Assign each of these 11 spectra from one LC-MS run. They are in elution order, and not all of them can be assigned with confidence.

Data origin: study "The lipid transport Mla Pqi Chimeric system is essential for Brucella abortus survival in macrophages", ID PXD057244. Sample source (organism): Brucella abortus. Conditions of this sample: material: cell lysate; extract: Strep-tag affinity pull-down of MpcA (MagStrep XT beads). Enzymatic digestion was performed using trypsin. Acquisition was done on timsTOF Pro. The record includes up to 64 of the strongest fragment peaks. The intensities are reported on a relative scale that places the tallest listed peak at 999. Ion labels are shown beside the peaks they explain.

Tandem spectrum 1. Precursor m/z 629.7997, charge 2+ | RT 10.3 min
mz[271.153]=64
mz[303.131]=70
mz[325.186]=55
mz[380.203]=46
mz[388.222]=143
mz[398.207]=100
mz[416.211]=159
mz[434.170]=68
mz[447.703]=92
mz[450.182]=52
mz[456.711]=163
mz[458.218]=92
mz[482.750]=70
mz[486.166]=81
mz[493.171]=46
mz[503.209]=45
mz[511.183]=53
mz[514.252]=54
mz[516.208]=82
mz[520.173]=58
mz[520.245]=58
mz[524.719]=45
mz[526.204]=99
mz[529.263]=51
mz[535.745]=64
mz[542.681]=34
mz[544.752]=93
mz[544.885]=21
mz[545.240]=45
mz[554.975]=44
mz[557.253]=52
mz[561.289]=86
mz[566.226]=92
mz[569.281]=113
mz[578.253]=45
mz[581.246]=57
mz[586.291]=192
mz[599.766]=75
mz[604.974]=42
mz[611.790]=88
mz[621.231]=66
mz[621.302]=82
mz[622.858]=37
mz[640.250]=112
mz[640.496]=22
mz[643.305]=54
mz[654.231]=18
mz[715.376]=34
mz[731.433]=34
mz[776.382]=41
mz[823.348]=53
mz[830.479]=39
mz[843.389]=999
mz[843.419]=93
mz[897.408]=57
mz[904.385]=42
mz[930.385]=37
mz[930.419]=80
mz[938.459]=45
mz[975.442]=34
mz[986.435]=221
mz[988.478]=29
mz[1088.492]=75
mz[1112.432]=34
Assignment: no confident match
Observed mass: 1257.585 Da

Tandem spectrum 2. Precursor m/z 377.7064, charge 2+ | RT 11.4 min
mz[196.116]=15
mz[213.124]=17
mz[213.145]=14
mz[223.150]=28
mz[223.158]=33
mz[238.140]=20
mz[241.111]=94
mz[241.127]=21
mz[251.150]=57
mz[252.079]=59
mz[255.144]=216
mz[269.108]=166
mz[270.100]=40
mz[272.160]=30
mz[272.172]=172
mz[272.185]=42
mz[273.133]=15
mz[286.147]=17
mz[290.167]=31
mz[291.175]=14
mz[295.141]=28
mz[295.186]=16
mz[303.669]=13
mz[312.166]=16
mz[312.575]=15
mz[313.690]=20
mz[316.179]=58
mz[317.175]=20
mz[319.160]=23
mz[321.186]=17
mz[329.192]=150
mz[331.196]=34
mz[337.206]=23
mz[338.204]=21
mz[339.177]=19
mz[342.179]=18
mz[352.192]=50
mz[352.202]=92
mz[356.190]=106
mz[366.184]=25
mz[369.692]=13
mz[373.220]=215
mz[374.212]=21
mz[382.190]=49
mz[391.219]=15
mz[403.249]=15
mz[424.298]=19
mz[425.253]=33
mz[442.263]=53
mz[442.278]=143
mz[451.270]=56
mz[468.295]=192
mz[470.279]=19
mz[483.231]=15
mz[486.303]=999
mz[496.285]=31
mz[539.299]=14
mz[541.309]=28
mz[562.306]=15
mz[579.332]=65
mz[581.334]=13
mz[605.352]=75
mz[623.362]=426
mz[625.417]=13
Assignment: none found
Observed mass: 753.398 Da

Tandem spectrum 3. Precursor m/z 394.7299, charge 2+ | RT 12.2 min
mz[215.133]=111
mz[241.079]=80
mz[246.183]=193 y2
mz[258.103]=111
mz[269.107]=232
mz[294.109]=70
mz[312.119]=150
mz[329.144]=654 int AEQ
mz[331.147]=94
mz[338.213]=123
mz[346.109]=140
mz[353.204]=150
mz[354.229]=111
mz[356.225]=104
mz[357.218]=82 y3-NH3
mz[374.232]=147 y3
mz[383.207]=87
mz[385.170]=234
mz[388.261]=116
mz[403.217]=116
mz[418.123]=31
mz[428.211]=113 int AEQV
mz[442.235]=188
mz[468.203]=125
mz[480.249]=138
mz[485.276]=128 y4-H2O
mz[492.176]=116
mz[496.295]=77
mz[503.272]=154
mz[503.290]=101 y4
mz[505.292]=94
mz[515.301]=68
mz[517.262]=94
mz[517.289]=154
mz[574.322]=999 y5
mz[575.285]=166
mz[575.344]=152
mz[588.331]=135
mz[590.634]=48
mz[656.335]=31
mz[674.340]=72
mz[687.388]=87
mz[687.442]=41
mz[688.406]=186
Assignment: TLAEQVK, probability 0.65; or another sequence or form, probability 0.35
Observed mass: 787.445 Da

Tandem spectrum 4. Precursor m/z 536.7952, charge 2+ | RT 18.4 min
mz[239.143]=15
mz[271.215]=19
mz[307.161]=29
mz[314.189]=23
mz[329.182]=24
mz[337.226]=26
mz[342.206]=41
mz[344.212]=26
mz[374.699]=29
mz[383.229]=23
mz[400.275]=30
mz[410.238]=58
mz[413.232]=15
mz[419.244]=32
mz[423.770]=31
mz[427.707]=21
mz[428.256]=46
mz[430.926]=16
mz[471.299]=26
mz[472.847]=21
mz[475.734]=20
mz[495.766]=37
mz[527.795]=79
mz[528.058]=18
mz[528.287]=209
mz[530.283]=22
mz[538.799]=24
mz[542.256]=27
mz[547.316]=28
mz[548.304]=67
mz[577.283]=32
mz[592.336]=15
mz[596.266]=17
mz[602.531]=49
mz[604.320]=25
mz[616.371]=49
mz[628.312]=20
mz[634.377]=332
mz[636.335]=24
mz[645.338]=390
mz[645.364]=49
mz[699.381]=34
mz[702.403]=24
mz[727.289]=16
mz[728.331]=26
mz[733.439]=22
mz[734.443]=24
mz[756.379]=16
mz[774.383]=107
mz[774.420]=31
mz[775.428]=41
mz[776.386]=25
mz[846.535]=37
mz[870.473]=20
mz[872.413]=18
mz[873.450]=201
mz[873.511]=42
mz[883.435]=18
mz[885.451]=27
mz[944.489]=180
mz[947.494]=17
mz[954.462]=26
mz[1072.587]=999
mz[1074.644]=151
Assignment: unassigned
Observed mass: 1071.576 Da

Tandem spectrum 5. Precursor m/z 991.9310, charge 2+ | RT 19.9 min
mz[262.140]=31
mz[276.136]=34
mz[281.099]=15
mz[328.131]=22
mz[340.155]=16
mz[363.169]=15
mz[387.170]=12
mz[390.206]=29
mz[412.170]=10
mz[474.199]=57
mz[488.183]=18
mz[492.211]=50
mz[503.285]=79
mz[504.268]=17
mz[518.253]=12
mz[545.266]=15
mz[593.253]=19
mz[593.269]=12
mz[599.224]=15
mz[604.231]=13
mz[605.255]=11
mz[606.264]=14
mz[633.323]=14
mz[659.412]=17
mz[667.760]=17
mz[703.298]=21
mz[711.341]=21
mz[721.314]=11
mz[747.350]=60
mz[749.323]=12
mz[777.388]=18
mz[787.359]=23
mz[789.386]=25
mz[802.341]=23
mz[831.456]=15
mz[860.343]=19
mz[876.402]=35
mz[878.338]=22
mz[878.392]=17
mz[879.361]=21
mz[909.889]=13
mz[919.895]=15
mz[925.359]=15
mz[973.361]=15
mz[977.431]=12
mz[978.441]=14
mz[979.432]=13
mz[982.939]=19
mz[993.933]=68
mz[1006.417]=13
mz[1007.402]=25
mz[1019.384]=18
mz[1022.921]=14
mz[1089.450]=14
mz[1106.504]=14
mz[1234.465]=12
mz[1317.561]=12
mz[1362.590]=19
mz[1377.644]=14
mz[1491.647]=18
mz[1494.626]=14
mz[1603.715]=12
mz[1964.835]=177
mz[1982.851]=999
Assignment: unknown
Observed mass: 1981.847 Da

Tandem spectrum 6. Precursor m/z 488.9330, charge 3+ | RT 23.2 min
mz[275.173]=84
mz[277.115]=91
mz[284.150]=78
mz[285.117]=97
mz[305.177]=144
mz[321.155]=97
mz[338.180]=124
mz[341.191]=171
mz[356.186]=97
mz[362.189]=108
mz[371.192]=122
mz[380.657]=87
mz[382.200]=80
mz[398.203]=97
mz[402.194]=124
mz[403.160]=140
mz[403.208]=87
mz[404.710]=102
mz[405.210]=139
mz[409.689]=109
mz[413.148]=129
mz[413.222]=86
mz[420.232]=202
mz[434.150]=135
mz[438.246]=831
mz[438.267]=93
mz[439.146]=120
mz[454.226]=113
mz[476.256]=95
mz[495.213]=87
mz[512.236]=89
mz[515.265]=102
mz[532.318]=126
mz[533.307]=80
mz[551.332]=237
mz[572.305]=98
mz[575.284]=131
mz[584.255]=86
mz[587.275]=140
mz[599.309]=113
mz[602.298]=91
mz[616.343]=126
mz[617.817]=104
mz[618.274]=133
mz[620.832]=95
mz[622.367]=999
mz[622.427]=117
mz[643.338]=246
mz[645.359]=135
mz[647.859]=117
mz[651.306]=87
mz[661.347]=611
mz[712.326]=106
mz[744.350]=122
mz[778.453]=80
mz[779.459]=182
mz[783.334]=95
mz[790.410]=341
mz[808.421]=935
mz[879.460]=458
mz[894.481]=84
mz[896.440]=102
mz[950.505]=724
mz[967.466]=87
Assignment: none found
Observed mass: 1463.777 Da

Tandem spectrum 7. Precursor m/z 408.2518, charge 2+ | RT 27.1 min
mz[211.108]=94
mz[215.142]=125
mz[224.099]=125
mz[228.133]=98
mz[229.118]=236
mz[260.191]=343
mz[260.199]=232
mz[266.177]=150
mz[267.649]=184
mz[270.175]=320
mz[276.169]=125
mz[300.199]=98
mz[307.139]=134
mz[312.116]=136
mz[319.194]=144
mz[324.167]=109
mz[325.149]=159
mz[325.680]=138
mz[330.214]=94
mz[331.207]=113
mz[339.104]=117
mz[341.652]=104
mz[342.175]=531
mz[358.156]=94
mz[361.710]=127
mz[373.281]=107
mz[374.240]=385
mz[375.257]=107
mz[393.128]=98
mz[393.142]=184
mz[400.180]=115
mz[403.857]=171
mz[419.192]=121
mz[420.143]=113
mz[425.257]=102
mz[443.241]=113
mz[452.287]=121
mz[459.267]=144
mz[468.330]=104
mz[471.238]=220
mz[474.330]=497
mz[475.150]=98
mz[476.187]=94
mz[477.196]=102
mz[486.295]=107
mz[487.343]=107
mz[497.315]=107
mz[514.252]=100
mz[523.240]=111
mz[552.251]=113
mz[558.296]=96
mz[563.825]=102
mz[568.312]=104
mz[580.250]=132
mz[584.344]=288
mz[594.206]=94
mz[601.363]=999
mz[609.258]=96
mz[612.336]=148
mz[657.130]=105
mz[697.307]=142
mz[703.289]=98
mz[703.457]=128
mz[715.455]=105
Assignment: no reliable match
Observed mass: 814.489 Da

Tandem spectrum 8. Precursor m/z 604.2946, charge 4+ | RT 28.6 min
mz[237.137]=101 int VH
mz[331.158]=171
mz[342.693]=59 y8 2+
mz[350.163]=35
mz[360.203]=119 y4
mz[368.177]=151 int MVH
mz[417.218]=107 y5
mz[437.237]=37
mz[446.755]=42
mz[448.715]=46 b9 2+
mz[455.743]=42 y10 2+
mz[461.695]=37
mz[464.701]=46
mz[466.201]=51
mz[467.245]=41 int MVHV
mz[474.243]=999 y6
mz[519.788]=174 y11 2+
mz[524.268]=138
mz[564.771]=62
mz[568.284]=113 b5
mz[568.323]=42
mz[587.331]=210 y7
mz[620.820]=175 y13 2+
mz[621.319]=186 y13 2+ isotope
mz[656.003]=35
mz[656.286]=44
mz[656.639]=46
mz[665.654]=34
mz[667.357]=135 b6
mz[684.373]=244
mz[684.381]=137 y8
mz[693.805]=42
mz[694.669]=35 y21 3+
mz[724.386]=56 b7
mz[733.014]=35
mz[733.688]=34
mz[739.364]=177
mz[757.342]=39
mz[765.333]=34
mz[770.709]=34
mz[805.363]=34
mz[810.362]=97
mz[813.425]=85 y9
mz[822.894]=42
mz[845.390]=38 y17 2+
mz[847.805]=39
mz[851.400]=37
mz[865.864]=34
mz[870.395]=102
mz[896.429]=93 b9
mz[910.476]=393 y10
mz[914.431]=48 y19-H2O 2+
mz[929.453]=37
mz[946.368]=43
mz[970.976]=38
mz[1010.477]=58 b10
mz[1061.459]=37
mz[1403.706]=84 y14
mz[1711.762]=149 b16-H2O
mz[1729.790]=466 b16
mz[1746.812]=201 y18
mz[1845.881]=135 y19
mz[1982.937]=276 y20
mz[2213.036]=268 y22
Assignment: SLMVHVGGDNYSDKPEPLGGGGAR via the M+1 peak, probability 0.90
Modifications: none
Bond coverage: 17 of 23
Observed mass: 2413.149 Da (M+1 peak)

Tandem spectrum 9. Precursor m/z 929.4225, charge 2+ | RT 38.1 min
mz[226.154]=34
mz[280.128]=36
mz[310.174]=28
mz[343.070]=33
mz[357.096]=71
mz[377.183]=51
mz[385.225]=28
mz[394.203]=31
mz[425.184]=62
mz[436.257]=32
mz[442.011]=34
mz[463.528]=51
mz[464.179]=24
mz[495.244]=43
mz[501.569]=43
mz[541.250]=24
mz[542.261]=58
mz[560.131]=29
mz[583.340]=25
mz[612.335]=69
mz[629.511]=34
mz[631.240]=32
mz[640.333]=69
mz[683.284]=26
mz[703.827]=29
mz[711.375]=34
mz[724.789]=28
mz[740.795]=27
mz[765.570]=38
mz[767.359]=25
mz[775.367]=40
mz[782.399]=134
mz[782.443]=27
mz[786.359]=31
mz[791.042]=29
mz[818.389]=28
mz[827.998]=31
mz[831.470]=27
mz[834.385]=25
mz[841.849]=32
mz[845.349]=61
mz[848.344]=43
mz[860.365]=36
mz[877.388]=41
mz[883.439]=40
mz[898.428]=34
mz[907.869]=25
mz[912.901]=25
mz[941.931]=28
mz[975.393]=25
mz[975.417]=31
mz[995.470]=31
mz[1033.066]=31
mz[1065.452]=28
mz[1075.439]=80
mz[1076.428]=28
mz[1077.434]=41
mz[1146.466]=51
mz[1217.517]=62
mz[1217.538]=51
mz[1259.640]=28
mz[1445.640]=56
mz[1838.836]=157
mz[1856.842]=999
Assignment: unknown
Observed mass: 1856.830 Da
Some peaks fit a peptide that may have been co-isolated: GPVSAEVAATEYEQM(+15.99)MK (2+), giving b7 640.333, b9 782.399, y6 845.349, y8 1075.439, y10 1217.517

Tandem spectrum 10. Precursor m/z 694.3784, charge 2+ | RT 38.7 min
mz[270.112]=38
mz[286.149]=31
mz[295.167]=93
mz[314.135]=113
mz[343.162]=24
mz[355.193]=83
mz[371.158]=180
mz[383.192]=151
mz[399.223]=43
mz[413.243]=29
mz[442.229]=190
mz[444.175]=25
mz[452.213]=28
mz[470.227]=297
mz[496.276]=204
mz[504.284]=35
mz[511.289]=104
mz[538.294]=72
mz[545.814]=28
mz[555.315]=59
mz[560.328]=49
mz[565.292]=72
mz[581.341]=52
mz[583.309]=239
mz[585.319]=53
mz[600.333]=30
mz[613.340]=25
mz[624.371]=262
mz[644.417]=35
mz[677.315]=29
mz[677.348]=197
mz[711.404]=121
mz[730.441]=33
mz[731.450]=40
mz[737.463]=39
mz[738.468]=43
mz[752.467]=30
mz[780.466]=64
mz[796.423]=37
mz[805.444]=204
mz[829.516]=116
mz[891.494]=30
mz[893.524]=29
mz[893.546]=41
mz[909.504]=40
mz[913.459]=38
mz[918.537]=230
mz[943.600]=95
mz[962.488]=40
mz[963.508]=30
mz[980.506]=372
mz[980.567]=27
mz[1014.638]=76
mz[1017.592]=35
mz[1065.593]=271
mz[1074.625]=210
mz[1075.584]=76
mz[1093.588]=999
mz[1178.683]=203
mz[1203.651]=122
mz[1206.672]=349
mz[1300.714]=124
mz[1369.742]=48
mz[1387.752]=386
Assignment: no peptide assigned
Observed mass: 1386.742 Da

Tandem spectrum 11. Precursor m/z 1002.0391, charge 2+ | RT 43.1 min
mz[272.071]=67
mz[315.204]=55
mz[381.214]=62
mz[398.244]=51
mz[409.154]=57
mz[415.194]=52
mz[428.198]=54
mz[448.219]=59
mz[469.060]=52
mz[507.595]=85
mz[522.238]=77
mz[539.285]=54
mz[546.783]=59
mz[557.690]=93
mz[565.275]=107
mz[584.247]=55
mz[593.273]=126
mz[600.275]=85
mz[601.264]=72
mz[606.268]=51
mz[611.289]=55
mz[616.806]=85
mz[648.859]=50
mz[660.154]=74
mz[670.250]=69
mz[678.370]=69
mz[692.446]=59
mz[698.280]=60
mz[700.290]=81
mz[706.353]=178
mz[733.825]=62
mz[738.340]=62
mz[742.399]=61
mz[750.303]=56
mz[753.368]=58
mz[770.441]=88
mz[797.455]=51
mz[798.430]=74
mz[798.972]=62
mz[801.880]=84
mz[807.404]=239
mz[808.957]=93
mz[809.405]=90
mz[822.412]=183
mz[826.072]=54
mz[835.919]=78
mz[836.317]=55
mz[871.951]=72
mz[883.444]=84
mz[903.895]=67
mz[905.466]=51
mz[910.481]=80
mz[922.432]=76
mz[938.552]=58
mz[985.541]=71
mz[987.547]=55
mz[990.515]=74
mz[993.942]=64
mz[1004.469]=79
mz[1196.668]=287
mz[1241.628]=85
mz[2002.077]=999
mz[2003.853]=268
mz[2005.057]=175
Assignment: no peptide assigned
Observed mass: 2002.064 Da